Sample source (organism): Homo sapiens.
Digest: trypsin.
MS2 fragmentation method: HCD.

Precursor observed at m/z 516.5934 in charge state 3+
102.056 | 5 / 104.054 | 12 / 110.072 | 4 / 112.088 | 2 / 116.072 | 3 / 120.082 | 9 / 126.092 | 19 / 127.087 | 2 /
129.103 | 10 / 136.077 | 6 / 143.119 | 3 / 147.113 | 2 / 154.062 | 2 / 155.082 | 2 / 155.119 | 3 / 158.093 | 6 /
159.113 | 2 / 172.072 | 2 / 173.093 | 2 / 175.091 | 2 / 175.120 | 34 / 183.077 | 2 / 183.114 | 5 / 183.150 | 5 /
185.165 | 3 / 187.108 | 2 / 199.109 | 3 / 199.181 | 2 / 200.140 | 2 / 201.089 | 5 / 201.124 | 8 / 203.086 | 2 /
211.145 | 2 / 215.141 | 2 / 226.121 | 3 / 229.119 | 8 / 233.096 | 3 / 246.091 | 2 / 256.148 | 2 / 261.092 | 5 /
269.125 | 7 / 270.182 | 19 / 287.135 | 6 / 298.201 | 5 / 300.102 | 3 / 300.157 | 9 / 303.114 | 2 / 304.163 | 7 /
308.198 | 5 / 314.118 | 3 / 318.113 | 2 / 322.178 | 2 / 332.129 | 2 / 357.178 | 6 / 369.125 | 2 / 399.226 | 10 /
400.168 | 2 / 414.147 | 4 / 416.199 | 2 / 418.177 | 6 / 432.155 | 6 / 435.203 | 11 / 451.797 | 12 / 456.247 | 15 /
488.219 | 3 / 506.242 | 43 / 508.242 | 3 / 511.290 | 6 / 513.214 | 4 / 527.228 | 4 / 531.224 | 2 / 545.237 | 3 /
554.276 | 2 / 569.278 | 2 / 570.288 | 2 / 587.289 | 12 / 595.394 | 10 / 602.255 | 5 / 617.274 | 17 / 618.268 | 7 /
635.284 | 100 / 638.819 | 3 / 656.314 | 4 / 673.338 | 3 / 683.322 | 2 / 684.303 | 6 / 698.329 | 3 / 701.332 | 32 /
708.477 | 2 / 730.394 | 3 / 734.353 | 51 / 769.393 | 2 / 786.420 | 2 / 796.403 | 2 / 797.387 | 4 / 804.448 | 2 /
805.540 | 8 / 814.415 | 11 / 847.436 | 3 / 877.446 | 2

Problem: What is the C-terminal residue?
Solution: That is arginine (R).

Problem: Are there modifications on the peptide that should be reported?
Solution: Yes, report acetylation on the N-terminus.

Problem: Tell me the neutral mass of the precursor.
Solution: Multiplying (m/z − 1.00728) by 3 gives a neutral mass of 1546.758 Da.

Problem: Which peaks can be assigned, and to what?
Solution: 175.12 -> y1 +R | 304.16 -> y2 +E | 435.20 -> y3 +M | 506.24 -> y4 +A | 635.28 -> y5 +E | 734.35 -> y6 +V | 847.44 -> y7 +I | 270.18 -> b2 +[Acetyl]-VK | 399.23 -> b3 +E | 456.25 -> b4 +G | 587.29 -> b5 +M | 701.33 -> b6 +N | 814.42 -> b7 +I | 158.09 -> y1-NH3 | 287.14 -> y2-NH3 | 418.18 -> y3-NH3 | 617.27 -> y5-H2O | 569.28 -> b5-H2O | 683.32 -> b6-H2O | 684.30 -> b6-NH3 | 796.40 -> b7-H2O | 797.39 -> b7-NH3 | 673.34 -> a6 | 786.42 -> a7 | 173.09 -> internal EA-CO | 175.09 -> internal AM-CO | 183.08 -> internal EA-H2O | 201.09 -> internal EA | 201.12 -> internal VE-CO | 203.09 -> internal AM | 229.12 -> internal VE | 233.10 -> internal ME-CO | 246.09 -> internal MN | 261.09 -> internal ME | 300.10 -> internal EGM-H2O | 300.16 -> internal VEA | 303.11 -> internal GMN | 314.12 -> internal EAM-H2O | 318.11 -> internal EGM | 332.13 -> internal EAM | 416.20 -> internal GMNI | 432.16 -> internal EGMN | 102.06 -> Imm-E | 104.05 -> Imm-M | 112.09 -> Imm-R-NH3

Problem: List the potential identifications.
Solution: [Acetyl]-VKEGMNIVEAMER
Posterior probability: 0.99

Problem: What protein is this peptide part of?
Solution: Peptidyl-prolyl cis-trans isomerase A (PPIA, P62937), residues 132 to 144.

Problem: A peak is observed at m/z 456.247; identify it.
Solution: Peak at m/z 456.247, assigned b4: the first 4 residues (VKEG), charge 1+.

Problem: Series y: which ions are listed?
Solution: y1, y2, y3, y4, y5, y6 and y7.